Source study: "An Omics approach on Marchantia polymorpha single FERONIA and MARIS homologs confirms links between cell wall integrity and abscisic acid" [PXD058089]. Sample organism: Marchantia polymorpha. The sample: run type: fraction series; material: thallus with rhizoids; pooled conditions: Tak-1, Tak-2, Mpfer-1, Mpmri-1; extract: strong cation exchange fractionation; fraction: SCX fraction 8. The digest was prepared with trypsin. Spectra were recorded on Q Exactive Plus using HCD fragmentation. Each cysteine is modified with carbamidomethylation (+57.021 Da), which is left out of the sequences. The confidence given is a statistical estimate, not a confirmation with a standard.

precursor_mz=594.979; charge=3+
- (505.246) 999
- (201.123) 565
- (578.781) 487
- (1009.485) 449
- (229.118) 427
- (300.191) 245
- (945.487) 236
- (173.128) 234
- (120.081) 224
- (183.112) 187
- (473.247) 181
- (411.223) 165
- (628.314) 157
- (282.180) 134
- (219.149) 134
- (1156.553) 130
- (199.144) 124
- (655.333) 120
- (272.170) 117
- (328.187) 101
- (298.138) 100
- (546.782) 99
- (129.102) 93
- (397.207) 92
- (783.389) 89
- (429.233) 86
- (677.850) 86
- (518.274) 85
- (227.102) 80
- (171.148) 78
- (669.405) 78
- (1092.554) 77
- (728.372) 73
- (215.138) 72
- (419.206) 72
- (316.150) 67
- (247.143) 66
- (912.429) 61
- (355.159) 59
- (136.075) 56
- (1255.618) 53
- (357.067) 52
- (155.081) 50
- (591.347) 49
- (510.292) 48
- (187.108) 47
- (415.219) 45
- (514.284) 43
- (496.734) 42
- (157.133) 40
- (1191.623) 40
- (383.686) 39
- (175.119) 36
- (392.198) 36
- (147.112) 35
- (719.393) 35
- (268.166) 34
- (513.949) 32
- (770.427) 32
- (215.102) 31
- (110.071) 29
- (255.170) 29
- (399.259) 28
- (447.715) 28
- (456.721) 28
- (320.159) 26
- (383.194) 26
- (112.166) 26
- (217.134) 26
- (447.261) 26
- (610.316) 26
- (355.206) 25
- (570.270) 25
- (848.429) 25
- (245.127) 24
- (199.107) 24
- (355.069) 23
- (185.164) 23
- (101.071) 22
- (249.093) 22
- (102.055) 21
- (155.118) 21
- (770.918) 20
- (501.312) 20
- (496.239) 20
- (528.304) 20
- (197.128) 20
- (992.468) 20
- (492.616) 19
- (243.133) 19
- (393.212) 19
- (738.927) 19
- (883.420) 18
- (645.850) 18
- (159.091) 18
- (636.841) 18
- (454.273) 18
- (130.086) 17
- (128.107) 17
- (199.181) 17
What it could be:
  LDVTVVFPEQHVM[Oxidation]PR (prob. 0.99)
PTMs: oxidation on M13 | Elemental formula: C80H127N21O23S | Intensity explained: 79% | Cleavages seen: 13 of 14 | Observed mass: 1781.915 Da | Residues the ladder does not order: L1-D2
Interpreted peaks:
immonium Q 101.071
immonium E 102.055
immonium H 110.071
immonium F 120.081
internal VV-CO 171.148
y1 175.119
internal DV-CO 187.108
internal PE-CO 199.107
internal VV 199.144
a2 201.123
internal DV 215.102
internal FP-CO 217.134
internal VF-CO 219.149
internal PE 227.102
b2 229.118
internal FP 245.127
internal VF 247.143
y2 272.170
internal DVT-H2O 298.138
a3 300.191
internal DVT 316.150
b3 328.187
internal PEQ 355.159
y3-CH4SO 355.206
y6-NH3++ 383.686
y6++ 392.198
internal VTVV 399.259
b4-H2O 411.223
internal DVTV 415.219
y3 419.206
b4 429.233
internal TVVF 447.261
y7-H2O++ 447.715
y4-CH4SO 454.273
y7++ 456.721
y8-CH4SO++ 473.247
y8-H2O++ 496.239
y8-NH3++ 496.734
y8++ 505.246
b5-H2O 510.292
y4 518.274
b5 528.304
y9-CH4SO++ 546.782
y9-NH3++ 570.270
y9++ 578.781
y10++ 628.314
y11-CH4SO++ 645.850
y5 655.333
y11++ 677.850
y6-CH4SO 719.393
y12++ 728.372
y6 783.389
y7 912.429
y8-CH4SO 945.487
y8-NH3 992.468
y8 1009.485
y9-CH4SO 1092.554
y9 1156.553
y10-CH4SO 1191.623
y10 1255.618